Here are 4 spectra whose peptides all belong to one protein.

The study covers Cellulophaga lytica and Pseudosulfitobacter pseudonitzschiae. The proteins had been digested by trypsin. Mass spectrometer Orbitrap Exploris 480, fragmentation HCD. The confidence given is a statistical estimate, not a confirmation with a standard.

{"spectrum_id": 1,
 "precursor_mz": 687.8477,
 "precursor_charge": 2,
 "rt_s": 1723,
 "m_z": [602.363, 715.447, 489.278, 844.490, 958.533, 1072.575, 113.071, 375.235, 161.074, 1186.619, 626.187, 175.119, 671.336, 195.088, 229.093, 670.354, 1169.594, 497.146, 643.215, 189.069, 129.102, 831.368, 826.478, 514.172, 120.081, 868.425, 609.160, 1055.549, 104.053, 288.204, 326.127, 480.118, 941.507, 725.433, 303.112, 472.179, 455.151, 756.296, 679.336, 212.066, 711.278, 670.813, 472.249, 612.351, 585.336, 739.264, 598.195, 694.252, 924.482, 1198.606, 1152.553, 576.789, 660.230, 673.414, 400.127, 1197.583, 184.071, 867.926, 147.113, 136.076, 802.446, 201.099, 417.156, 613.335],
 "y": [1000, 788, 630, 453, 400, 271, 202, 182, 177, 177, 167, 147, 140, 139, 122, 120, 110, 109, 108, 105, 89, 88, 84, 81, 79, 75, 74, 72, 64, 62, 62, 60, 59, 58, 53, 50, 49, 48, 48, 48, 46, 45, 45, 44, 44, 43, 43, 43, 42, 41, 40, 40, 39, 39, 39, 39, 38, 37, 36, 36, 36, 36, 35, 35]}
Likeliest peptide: GMNNNEIINSLR 0.99
Identified fragments: {"imm M": 104.053, "a2": 161.074, "y1": 175.119, "b2": 189.069, "internal NN-28": 201.099, "internal NN": 229.093, "y2": 288.204, "b3": 303.112, "y3": 375.235, "b4-17": 400.127, "b4": 417.156, "internal NNNE": 472.179, "y4-17": 472.249, "y4": 489.278, "b5-17": 514.172, "y5-17": 585.336, "y5": 602.363, "b6-17": 643.215, "parent-17^2": 679.336, "y6": 715.447, "b7-17": 756.296, "y7-18": 826.478, "y7": 844.490, "y8-17": 941.507, "y8": 958.533, "y9-17": 1055.549, "y9": 1072.575, "y10-17": 1169.594, "y10": 1186.619}

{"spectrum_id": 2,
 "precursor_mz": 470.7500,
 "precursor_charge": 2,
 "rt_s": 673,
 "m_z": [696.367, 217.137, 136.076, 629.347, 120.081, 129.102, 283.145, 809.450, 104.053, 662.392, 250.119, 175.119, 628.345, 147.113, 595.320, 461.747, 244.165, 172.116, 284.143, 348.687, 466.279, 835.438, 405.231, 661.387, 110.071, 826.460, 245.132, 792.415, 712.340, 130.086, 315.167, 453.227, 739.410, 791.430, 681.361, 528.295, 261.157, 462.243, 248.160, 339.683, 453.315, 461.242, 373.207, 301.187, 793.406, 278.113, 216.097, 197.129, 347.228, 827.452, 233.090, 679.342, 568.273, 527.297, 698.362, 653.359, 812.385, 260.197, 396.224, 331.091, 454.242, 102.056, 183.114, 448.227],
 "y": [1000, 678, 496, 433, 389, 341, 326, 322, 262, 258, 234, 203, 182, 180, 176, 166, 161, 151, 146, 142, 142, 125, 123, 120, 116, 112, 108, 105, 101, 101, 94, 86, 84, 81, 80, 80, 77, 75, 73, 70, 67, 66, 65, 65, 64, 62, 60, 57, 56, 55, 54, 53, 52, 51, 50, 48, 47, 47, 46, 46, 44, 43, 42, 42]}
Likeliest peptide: MLTEYKR 0.99
Identified fragments: {"imm E": 102.056, "imm M": 104.053, "imm Y": 136.076, "y1": 175.119, "a2": 217.137, "b2": 245.132, "y5-18^2": 339.683, "y5^2": 348.687, "y6-18^2": 396.224, "y6^2": 405.231, "parent-18^2": 461.747, "y3": 466.279, "y4": 595.320, "y5-17": 679.342, "y5": 696.367, "y6": 809.450}

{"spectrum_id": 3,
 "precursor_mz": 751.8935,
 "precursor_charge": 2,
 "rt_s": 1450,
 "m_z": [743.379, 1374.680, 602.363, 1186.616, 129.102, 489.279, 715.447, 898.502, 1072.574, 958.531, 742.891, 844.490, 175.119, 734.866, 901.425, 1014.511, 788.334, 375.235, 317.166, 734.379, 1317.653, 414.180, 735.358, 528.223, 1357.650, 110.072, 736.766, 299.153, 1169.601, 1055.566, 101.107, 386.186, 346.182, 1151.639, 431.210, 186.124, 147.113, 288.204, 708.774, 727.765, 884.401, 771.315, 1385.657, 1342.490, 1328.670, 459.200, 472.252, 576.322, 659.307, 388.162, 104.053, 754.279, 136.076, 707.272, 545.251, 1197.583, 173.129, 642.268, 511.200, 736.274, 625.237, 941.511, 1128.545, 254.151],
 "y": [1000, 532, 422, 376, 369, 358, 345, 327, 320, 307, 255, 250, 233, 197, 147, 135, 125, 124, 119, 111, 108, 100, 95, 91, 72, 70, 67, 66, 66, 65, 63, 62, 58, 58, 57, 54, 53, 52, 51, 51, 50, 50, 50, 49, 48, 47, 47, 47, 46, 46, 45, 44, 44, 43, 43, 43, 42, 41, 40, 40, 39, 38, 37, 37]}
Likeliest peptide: KGMNNNEIINSLR 0.99
Identified fragments: {"a1": 101.107, "imm M": 104.053, "y1": 175.119, "b2": 186.124, "y2": 288.204, "b3-18": 299.153, "b3": 317.166, "y3": 375.235, "b4-17": 414.180, "b4": 431.210, "y4-17": 472.252, "y4": 489.279, "b5-17": 528.223, "b5": 545.251, "y5": 602.363, "b6-17": 642.268, "y6": 715.447, "parent-18^2": 742.891, "parent-17^2": 743.379, "b7-17": 771.315, "b7": 788.334, "y7": 844.490, "b8-17": 884.401, "b8": 901.425, "y8-17": 941.511, "y8": 958.531, "b9": 1014.511, "y9": 1072.574, "b10": 1128.545, "y10-17": 1169.601, "y10": 1186.616, "b11-18": 1197.583, "y11": 1317.653, "b12": 1328.670, "y12-17": 1357.650, "y12": 1374.680}

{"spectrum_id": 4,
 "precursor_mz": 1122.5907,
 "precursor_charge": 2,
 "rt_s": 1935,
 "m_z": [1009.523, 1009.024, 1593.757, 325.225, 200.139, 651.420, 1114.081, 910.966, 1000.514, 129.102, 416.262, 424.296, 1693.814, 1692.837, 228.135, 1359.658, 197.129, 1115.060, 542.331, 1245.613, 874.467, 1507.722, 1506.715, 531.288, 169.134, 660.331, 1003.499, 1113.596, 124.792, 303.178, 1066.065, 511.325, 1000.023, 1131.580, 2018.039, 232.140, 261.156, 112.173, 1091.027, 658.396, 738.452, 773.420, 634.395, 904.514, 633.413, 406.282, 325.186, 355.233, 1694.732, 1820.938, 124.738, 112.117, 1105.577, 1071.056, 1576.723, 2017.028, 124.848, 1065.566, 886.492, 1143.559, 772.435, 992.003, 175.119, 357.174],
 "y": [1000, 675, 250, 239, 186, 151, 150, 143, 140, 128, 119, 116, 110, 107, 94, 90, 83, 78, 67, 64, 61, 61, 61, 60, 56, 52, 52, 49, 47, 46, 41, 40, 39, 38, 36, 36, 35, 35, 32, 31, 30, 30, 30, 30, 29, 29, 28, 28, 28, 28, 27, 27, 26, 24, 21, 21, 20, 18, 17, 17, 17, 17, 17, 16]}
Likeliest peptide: NIPVKVSFNNQETLEDLAGR 0.99
Identified fragments: {"internal PV-28": 169.134, "y1": 175.119, "internal PV": 197.129, "a2": 200.139, "b2": 228.135, "y2": 232.140, "y3": 303.178, "b3": 325.186, "internal PVK": 325.225, "y4": 416.262, "internal PVKVS": 511.325, "y5": 531.288, "b6-18": 633.413, "b6-17": 634.395, "b6": 651.420, "internal PVKVSF": 658.396, "y6": 660.331, "b7": 738.452, "y7": 773.420, "y8": 874.467, "y16^2": 910.966, "y18-18^2": 1000.023, "y18-17^2": 1000.514, "y9": 1003.499, "y18^2": 1009.024, "y18^2 isotope": 1009.523, "y19^2": 1065.566, "y19^2 isotope": 1066.065, "b10": 1113.596, "parent-17^2": 1114.081, "y10": 1131.580, "y11": 1245.613, "y12": 1359.658, "y13": 1506.715, "y13 isotope": 1507.722, "y14-17": 1576.723, "y14": 1593.757, "y15": 1692.837, "y16": 1820.938, "y18": 2017.028, "y18 isotope": 2018.039}

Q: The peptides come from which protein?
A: Endolytic murein transglycosylase (mltG, F0REP8, Cellulophaga lytica).

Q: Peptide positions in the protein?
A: KGMNNNEIINSLR (90-102), GMNNNEIINSLR (91-102), NIPVKVSFNNQETLEDLAGR (105-124), MLTEYKR (180-186).

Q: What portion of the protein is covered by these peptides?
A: Out of 347 residues, 40; that is 12%.